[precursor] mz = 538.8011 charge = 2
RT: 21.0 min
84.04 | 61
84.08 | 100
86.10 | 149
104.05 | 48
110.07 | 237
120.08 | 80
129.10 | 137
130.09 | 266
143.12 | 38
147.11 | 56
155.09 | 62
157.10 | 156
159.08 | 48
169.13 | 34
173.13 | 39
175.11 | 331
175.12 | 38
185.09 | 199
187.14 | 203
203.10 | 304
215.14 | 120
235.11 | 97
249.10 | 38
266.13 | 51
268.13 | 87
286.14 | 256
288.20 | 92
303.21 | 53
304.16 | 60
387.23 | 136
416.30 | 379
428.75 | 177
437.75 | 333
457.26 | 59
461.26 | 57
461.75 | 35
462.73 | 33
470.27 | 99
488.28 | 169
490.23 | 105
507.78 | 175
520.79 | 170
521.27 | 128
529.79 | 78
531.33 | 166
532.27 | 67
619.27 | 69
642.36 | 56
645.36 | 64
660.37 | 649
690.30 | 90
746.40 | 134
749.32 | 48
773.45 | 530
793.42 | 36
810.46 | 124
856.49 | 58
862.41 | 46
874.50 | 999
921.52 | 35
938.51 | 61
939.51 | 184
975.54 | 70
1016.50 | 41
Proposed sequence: TTTLEDLRK
Confidence: confident, 99%
Formula: C45H81N13O17
Monoisotopic mass: 1075.5873 Da
Mass error: +0.3 ppm
Share of listed intensity explained: 66%
Cleavages seen: 8 of 8
Organism: Toxoplasma gondii
Measured neutral mass: 1075.588 Da
Peak assignments:
- 874.50: y(7)
- 660.37: y(5)
- 773.45: y(6)
- 416.30: y(3)
- 437.75: y(7) 2+
- 175.11: a(2)
- 203.10: b(2)
- 130.09: y(1)-NH3
- 286.14: b(3)-H2O
- 187.14: int. TL-CO
- 185.09: b(2)-H2O
- 428.75: y(7)-H2O 2+
- 488.28: y(8) 2+
- 531.33: y(4)
- 86.10: Imm-L/I
- 129.10: y(1)-H2O
- 387.23: y(6) 2+
- 215.14: int. TL
- 84.08: Imm-K-NH3
- 529.79: precursor-H2O 2+
- 975.54: y(8)
- 84.04: Imm-E-H2O
- 856.49: y(7)-H2O
- 642.36: y(5)-H2O
- 147.11: y(1)
- 303.21: y(2)

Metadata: The sample under study is from Toxoplasma gondii ME49. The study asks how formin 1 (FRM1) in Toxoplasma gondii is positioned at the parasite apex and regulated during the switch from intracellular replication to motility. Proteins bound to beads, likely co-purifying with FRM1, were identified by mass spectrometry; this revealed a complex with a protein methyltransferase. Recorded for this sample: strain: ME49; extract: in-gel tryptic digest. Protein cleavage by trypsin. Source instrument: Orbitrap Eclipse.